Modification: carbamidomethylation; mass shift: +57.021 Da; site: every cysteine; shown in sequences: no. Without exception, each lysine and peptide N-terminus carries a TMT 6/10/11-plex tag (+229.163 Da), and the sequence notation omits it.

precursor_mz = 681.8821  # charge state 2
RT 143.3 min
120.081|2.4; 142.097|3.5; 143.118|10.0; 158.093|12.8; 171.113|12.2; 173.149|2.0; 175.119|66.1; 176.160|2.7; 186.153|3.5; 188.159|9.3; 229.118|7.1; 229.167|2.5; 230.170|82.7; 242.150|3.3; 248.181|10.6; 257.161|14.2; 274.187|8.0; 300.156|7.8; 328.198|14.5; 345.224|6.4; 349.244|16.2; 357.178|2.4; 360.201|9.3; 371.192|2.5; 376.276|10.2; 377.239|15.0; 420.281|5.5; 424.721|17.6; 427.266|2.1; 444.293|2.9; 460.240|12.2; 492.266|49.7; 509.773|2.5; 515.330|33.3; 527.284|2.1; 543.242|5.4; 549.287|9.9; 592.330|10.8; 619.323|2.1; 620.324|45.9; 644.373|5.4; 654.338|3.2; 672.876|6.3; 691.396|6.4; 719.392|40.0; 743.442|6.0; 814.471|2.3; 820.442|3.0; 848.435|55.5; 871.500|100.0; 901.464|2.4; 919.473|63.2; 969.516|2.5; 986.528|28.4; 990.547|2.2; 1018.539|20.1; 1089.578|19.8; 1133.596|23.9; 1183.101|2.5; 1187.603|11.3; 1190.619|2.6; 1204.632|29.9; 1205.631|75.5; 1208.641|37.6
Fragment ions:
y1 +R: 175.119
y2 +V: 274.187
y3 +A: 345.224
y4 +V: 444.293
y5 +A: 515.330
y6 +E: 644.373
y7 +V: 743.442
y8 +A: 814.471
y9 +G: 871.500
y10 +D: 986.528
b1 +F: 377.239
b2 +D: 492.266
b3 +G: 549.287
b4 +A: 620.324
b5 +V: 719.392
b6 +E: 848.435
b7 +A: 919.473
b8 +V: 1018.539
b9 +A: 1089.578
y1-NH3: 158.093
y2-NH3: 257.161
y3-NH3: 328.198
y4-NH3: 427.266
b7-H2O: 901.464
a1: 349.244
a4: 592.330
a5: 691.396
a6: 820.442
a8: 990.547
parent-H2O++: 672.876
int. AV-CO: 143.118
int. AV: 171.113
int. VE: 229.118
int. AVA: 242.150
int. AVE: 300.156
int. GAVE: 357.178
int. AVEA: 371.192
Imm-F: 120.081
intact tag: 230.170
Best candidate: FDGAVEAVAVR
Match confidence: 99%
Mods: only the fixed ones; Elemental formula: C58[13C]4H100N15[15N]O18; Calculated mass: 1361.7506 Da; Precursor error: -0.7 ppm; Backbone bonds with an ion: 10 of 10; Source protein: Mannosyl-oligosaccharide 1,2-alpha-mannosidase IB (MAN1A2, O60476); Organism: Homo sapiens; Neutral mass: 1361.750 Da

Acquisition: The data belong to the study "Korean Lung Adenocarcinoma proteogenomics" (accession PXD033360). The sample analysed here came from Homo sapiens. Conditions of this sample: material: lung tissue; clinical group: never-smoker lung adenocarcinoma without EGFR or ALK alteration; extract: tryptic peptides, high-pH reversed-phase fraction, global proteome; fraction: 13. enzyme=trypsin. Setup: Q Exactive, HCD.